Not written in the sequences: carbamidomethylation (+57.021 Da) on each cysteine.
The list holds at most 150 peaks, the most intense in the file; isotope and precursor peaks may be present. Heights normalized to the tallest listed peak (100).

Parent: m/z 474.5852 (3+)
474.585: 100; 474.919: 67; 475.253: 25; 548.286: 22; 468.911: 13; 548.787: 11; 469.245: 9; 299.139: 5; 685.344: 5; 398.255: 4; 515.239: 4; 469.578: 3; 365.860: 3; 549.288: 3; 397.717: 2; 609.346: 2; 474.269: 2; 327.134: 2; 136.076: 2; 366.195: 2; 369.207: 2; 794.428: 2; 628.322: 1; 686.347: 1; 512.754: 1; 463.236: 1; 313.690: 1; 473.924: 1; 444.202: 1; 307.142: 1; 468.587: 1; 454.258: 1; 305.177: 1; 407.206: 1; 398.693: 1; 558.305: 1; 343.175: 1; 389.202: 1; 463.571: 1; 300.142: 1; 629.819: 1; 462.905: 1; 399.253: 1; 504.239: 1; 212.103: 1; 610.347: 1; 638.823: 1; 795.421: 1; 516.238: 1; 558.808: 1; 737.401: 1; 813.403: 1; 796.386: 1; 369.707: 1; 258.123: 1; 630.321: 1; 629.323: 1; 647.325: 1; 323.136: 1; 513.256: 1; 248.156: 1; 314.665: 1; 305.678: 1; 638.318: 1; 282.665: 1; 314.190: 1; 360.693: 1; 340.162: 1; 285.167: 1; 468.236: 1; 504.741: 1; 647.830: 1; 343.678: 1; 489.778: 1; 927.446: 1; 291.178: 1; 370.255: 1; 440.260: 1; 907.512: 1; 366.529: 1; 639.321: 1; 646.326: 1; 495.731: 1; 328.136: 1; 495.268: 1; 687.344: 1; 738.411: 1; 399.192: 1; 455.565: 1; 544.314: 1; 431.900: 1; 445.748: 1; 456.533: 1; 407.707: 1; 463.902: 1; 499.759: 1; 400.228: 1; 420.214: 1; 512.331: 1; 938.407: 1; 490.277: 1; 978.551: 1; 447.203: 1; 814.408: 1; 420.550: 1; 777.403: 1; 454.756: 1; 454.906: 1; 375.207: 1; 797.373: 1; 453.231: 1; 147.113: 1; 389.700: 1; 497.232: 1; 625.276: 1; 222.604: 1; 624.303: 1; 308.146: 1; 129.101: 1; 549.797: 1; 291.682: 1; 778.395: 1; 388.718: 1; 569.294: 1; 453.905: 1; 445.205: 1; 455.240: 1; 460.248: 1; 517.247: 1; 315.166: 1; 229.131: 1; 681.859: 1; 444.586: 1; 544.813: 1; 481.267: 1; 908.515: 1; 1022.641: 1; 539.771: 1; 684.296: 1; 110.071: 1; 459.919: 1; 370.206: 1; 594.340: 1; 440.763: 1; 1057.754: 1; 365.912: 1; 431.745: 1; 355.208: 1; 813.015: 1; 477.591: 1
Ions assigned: 147.11 is y(1)+ +K, 307.14 is y(2)+ +C, 444.20 is y(3)+ +H, 222.60 is y(3)++, 515.24 is y(4)+ +A, 258.12 is y(4)++, 628.32 is y(5)+ +L, 314.67 is y(5)++, 685.34 is y(6)+ +G, 343.18 is y(6)++, 813.40 is y(7)+ +Q, 407.21 is y(7)++, 927.45 is y(8)+ +N, 512.75 is y(9)++ +P, 569.29 is y(10)++ +L, 285.17 is b(2)+ +RQ, 398.26 is b(3)+ +L, 248.16 is b(4)++ +P, 609.35 is b(5)+ +N, 305.18 is b(5)++, 737.40 is b(6)+ +Q, 369.21 is b(6)++, 794.43 is b(7)+ +G, 397.72 is b(7)++, 907.51 is b(8)+ +L, 454.26 is b(8)++, 978.55 is b(9)+ +A, 489.78 is b(9)++, 558.31 is b(10)++ +H, 638.32 is b(11)++ +C, 129.10 is y(1)-H2O+, 497.23 is y(4)-H2O+, 796.39 is y(7)-NH3+, 398.69 is y(7)-NH3++, 504.24 is y(9)-NH3++, 360.69 is b(6)-NH3++, 777.40 is b(7)-NH3+, 389.20 is b(7)-NH3++, 445.75 is b(8)-NH3++, 481.27 is b(9)-NH3++, 370.26 is a(3)+, 468.59 is precursor-H2O+++, 468.91 is precursor-NH3+++, 474.59 is precursor+++, 212.10 is int(PN), 340.16 is int(PNQ), 370.21 is int(QGLA), 110.07 is immonium H, 305.68 is b(5)++ isotope, 308.15 is y(2)+ isotope, 315.17 is y(5)++ isotope, 343.68 is y(6)++ isotope, 369.71 is b(6)++ isotope, 389.70 is b(7)-NH3++ isotope, 399.19 is y(7)-NH3++ isotope, 407.71 is y(7)++ isotope, 445.21 is y(3)+ isotope, 454.76 is b(8)++ isotope, 469.25 is precursor-NH3+++ isotope, 469.58 is precursor-NH3+++ 2nd isotope, 474.92 is precursor+++ isotope, 475.25 is precursor+++ 2nd isotope, 490.28 is b(9)++ isotope, 504.74 is y(9)-NH3++ isotope, 513.26 is y(9)++ isotope, 516.24 is y(4)+ isotope, 558.81 is b(10)++ isotope, 610.35 is b(5)+ isotope, 629.32 is y(5)+ isotope, 638.82 is b(11)++ isotope, 639.32 is b(11)++ 2nd isotope, 686.35 is y(6)+ isotope, 687.34 is y(6)+ 2nd isotope, 814.41 is y(7)+ isotope, 908.52 is b(8)+ isotope
Interpretation: RQLPNQGLAHCK
Confidence: 99%
Also possible: none
Mods: only the fixed ones; Elemental formula: C59H100N22O17S; Calculated monoisotopic mass: 1420.7358 Da; Mass error: -1.4 ppm; Intensity explained: 79%; Stretches of unproven order: R1-Q2

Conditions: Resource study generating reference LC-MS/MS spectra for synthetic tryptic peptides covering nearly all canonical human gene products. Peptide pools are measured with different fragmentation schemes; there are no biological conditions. Sample conditions: run type: standard. Fragmentation method: HCD. The sample consists of synthetic peptides.